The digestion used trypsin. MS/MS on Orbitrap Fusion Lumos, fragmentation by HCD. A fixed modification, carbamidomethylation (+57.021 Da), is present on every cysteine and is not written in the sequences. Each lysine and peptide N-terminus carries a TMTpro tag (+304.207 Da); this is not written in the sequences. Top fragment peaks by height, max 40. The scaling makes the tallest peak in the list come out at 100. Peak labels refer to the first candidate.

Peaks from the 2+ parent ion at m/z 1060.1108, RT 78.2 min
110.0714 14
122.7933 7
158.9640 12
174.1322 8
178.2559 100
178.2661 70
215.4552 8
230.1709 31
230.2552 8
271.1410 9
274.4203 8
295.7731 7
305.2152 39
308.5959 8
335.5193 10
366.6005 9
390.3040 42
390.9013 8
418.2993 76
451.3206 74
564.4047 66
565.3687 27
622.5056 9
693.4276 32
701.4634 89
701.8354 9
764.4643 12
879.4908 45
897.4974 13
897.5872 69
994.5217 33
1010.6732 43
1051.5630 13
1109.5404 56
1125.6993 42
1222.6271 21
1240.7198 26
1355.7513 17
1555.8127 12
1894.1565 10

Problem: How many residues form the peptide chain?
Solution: Residue count: 13.

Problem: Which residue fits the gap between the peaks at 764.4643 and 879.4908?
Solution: Gap: 115.0265 | Match: aspartate (D) | Residue mass: 115.0269

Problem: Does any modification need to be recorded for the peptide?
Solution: Modified: yes (deamidation on N6).

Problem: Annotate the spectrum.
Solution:
110.0714,imm. H
305.2152,intact tag
390.3040,a1
418.2993,b1
451.3206,y1
564.4047,y2
565.3687,b2
693.4276,b3
701.4634,y3
764.4643,b4
879.4908,b5
897.5872,y5
994.5217,b6
1010.6732,y6
1109.5404,b7
1125.6993,y7
1222.6271,b8
1240.7198,y8
1355.7513,y9
1555.8127,b11

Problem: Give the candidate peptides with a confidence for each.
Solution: {"LFQADN(deam)DLPVHLK": "99%"}

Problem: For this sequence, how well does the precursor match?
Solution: Error +4.7 ppm vs. calculated m/z 1060.1058.

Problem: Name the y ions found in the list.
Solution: y1, y2, y3, y5, y6, y7, y8 and y9.